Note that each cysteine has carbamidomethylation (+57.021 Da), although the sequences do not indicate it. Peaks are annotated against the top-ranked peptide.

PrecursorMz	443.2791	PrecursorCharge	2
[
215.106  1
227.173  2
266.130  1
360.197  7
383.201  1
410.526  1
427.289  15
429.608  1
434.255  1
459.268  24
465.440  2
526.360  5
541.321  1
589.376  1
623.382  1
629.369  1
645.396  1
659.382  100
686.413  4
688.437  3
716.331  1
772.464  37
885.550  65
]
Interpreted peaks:
m/z 227.173: b2
m/z 360.197: y3
m/z 427.289: b3
m/z 459.268: y4
m/z 526.360: b4
m/z 659.382: y5
m/z 772.464: y6
m/z 885.550: precursor
Leading candidate: ILK(lac)VQGR
Est. probability: 75%

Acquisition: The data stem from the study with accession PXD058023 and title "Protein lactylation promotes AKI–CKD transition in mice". Organism: Mus musculus. Recorded for this sample: material: kidney. Digest: trypsin. Mass spectrometer used: timsTOF Pro. The peak lists were processed by MaxQuant, which moves fragments of known charge to their 1+ m/z.